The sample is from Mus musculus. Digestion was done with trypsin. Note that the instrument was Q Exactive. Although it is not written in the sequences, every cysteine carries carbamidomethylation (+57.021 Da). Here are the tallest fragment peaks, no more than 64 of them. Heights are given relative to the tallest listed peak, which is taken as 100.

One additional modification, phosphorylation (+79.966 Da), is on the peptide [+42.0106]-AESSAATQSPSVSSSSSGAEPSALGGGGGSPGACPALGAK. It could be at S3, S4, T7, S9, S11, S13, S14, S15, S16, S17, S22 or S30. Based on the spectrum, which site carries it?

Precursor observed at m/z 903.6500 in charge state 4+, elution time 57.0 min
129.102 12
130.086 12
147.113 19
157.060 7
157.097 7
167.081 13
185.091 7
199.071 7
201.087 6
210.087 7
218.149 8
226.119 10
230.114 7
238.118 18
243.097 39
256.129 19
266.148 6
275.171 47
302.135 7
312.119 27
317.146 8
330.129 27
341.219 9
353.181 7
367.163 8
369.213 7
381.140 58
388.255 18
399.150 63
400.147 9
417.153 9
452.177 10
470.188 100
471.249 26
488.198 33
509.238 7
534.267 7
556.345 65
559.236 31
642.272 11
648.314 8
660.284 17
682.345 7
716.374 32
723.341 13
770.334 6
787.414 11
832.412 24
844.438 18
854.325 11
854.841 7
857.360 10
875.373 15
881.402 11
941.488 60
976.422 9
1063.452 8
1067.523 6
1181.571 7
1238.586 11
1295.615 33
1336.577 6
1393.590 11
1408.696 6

The modified site is S30, giving [+42.0106]-AESSAATQSPSVSSSSSGAEPSALGGGGGS[+79.9663]PGACPALGAK. Compatible with y15+ at 1336.577 and y16+ at 1393.590: S30. Not compatible: S22. For y20++ at 881.402, y15+ at 1336.577 and y16+ at 1393.590, S30 gives a match and placement on S17 gives none. Take y20++ at 881.402, y15+ at 1336.577 and y16+ at 1393.590: this evidence fits S30 and not S16.

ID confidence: very high, 99%
Peak labels: 129.102 [y1-H2O+], 130.086 [y1-NH3+], 147.113 [y1+], 157.097 [internal SP-CO], 167.081 [internal SP-H2O], 185.091 [internal SP], 201.087 [internal AE], 218.149 [y2+], 226.119 [internal PGA], 230.114 [internal TQ], 238.118 [internal PSA-H2O], 243.097 [b2+], 256.129 [internal PSA], 275.171 [y3+], 302.135 [a3+], 312.119 [b3-H2O+], 317.146 [internal TQS], 330.129 [b3+], 369.213 [internal PSAL], 388.255 [y4+], 399.150 [b4-H2O+], 470.188 [b5-H2O+], 471.249 [y10++], 488.198 [b5+], 534.267 [y12-H3PO4++], 556.345 [y6+], 559.236 [b6+], 642.272 [b7-H2O+], 648.314 [y16-H3PO4++], 660.284 [b7+], 716.374 [y7+], 770.334 [b8-H2O+], 787.414 [y8+], 832.412 [y20-H3PO4++], 844.438 [y9+], 857.360 [b9-H2O+], 875.373 [b9+], 881.402 [y20++], 941.488 [y10+], 1067.523 [y12-H3PO4+], 1181.571 [y14-H3PO4+], 1238.586 [y15-H3PO4+], 1295.615 [y16-H3PO4+], 1336.577 [y15+], 1393.590 [y16+], 1408.696 [y17-H3PO4+]